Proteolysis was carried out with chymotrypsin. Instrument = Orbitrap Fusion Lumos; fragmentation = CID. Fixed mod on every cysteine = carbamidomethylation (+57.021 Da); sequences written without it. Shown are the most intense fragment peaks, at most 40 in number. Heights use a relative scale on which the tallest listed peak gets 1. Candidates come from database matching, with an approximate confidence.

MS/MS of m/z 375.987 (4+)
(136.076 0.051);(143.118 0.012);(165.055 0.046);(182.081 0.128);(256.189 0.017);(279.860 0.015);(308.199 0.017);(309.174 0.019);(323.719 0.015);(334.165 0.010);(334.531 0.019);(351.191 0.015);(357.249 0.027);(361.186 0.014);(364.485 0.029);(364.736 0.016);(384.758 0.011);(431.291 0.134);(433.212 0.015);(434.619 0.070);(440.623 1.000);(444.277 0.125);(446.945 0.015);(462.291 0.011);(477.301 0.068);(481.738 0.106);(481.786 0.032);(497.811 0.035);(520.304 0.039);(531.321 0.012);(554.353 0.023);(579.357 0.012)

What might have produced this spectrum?
AVRIVKTPGGKLVY (confidence 99%)

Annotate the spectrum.
mz,ion
136.076,imm. Y
143.118,a2
182.081,y1
308.199,b9+++
384.758,b7++
440.623,b13+++
444.277,y12+++
477.301,y13+++
481.786,y9++
531.321,y10++
554.353,b11++